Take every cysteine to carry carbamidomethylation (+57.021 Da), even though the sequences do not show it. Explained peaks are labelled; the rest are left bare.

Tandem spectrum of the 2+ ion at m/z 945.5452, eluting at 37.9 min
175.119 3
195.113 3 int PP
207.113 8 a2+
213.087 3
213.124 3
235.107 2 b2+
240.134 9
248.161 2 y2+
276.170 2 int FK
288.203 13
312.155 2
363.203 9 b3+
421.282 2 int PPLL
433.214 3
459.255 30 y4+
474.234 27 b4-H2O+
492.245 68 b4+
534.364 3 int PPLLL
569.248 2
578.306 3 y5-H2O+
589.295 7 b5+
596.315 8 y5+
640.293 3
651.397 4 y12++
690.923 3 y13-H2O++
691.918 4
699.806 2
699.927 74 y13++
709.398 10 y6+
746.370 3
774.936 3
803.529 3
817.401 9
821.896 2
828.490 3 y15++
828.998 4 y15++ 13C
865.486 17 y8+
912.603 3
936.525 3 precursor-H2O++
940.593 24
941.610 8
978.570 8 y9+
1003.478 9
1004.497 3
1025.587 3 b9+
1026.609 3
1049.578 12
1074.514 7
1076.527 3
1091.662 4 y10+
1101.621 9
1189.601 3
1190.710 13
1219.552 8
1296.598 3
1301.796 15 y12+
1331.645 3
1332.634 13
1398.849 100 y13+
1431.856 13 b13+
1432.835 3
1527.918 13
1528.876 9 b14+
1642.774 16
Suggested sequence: SFKEPPLLLGVLHPNTK
Posterior probability: 0.99
Modifications: none; Formula: C89H144N22O23; Mass error: -0.9 ppm; Backbone bonds with an ion: 12 of 16; Protein match: Adipocyte plasma membrane-associated protein (APMAP, Q9HDC9); Location: 71-87; Organism: Homo sapiens; Observed mass: 1889.076 Da; Residues the ladder does not order: S1-F2, P6-L7, G10-V11, T16-K17

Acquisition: Sample species: Homo sapiens. Experimental condition: run type: fraction series; strain: MHCC97H; material: cells; health: hepatocellular carcinoma; method: Q Exactive, data-dependent LC-MS/MS; fraction: fraction 18. Fragmentation used: HCD.